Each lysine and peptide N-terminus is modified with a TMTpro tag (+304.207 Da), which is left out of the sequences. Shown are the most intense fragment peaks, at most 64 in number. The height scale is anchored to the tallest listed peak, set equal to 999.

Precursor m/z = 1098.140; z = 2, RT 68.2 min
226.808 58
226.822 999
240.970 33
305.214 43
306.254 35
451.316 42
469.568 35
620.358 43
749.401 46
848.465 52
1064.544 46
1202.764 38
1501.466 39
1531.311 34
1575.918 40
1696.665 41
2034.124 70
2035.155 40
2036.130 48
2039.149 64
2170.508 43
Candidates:
1) SLDEVSEFTKK | good, 90%
Cleavages seen: 5 of 10
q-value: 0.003
Stretches of unproven order: S1-D3, S6-E7, F8-K10
Peak identities: 305.214 -> tag ion, 451.316 -> y1+, 620.358 -> b3+, 749.401 -> b4+, 848.465 -> b5+, 1064.544 -> b7+, 1575.918 -> y8+

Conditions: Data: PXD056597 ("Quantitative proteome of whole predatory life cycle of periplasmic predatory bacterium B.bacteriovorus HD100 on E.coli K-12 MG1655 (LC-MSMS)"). Taxonomy: Bdellovibrio bacteriovorus HD100. Recorded for this sample: strain: HD100 and K-12 MG1655; material: cell pellet; genotype: wild type; medium: Ca/HEPES buffer. The enzyme used for digestion was trypsin. Data were collected on Orbitrap Fusion Lumos.